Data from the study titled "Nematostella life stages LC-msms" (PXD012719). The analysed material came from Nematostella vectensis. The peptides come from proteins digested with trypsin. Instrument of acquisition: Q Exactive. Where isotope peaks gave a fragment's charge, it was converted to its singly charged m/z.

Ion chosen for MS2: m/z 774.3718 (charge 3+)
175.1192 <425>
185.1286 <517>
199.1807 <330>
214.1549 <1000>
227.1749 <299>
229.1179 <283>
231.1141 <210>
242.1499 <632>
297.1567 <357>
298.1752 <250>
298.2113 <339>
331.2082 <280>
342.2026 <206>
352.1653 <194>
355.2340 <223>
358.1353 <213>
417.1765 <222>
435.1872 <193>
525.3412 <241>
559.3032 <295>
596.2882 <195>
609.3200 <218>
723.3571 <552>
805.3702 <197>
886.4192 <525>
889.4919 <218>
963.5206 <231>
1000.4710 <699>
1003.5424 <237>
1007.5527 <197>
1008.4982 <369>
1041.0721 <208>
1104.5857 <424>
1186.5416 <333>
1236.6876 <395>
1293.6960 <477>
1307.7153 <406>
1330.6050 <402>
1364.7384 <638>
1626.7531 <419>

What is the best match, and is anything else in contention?
LGFFMVPAQGSWNYNFMGVR
Estimated probability: 99%

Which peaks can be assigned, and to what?
y1 (175.1192), int. PAQ (297.1567), y3 (331.2082), int. GFF (352.1653), b5 (596.2882), y5 (609.3200), y6 (723.3571), y14-17^2+ (805.3702), y7 (886.4192), y8 (1000.4710), y9 (1186.5416), y11 (1330.6050), y14 (1626.7531)

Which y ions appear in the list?
y1, y3, y5, y6, y7, y8, y9, y11 and y14.

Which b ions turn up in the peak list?
b5.

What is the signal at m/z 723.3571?
The peak at m/z 723.3571 comes from y6, that is, the last 6 residues (NFMGVR), charge 1+.